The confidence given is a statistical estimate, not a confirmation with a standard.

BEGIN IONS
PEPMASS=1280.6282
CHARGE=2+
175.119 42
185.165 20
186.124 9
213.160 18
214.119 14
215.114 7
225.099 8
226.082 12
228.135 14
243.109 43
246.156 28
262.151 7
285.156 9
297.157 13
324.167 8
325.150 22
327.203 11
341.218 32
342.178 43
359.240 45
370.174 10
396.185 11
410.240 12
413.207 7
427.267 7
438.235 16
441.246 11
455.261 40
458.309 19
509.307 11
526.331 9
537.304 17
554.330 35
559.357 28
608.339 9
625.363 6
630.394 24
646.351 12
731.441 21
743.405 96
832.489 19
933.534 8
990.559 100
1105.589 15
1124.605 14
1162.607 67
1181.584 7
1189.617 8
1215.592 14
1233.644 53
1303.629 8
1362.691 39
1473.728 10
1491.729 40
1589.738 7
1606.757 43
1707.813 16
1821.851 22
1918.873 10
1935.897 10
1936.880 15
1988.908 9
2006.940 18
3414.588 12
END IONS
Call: LVQNVANNTN(deam)EEAGDGTTTATVLAR
P(correct): 99%
Next best: n/a
Modifications: deamidation on N10 | Chemical formula: C104H174N32O43 | Theoretical neutral mass: 2559.2413 Da | Precursor mass error: +0.2 ppm
Fragment annotation: 175.119: y1, 246.156: y2, 359.240: y3, 458.309: y4, 559.357: y5, 630.394: y6, 731.441: y7, 832.489: y8, 933.534: y9, 990.559: y10, 1105.589: y11, 1162.607: y12, 1233.644: y13, 1362.691: y14, 1491.729: y15, 1606.757: y16, 1707.813: y17, 1821.851: y18, 1935.897: y19, 2006.940: y20, 213.160: b2, 341.218: b3, 455.261: b4, 554.330: b5, 625.363: b6, 1473.728: y15-H2O, 1589.738: y16-NH3, 1918.873: y19-NH3, 1988.908: y20-H2O, 438.235: b4-NH3, 537.304: b5-NH3, 608.339: b6-NH3, 185.165: a2, 427.267: a4, 186.124: internal-NV-CO, 214.119: internal-NV, 215.114: internal-QN-CO, 228.135: internal-VQ, 243.109: internal-QN, 285.156: internal-NVA, 342.178: internal-VQN, 441.246: internal-VQNV

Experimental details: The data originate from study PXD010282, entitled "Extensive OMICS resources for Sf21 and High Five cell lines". The study's record names Spodoptera frugiperda and Trichoplusia ni. The sample: strain: Sf21; material: cells; extract: tryptic peptides, high pH reversed-phase prefractionated; method: MaxQuant Andromeda peak list, HCD FTMS. Digestion: trypsin. The software merged each recognised isotope cluster into one peak at charge 1.